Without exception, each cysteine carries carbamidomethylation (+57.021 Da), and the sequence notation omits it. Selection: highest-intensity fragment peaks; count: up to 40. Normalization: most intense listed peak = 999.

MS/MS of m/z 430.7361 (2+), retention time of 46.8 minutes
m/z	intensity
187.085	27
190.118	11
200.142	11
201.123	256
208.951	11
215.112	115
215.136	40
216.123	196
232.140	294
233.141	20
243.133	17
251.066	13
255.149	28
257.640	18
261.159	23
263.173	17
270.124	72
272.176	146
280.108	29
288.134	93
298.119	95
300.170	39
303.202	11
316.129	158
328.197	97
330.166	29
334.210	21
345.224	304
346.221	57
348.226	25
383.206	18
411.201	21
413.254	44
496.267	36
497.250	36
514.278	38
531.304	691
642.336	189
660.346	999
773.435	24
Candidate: SLEWIGR - 0.99
Modifications: none
Precursor mass error: +2.8 ppm
Explained intensity: 82%
Bond coverage: 5 of 6
Precursor neutral mass: 859.458 Da
Residues whose order the peaks leave open: G6-R7
Matched peaks: 201.123 (b2+) | 215.112 (y2-NH3+) | 232.140 (y2+) | 243.133 (internal LE) | 257.640 (y4-NH3++) | 272.176 (internal WI-CO) | 288.134 (internal EW-CO) | 298.119 (internal EW-H2O) | 300.170 (internal WI) | 316.129 (internal EW) | 328.197 (y3-NH3+) | 330.166 (b3+) | 345.224 (y3+) | 514.278 (y4-NH3+) | 531.304 (y4+) | 642.336 (y5-H2O+) | 660.346 (y5+) | 773.435 (y6+)

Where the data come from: Digest: trypsin. Acquisition: HCD on Q Exactive.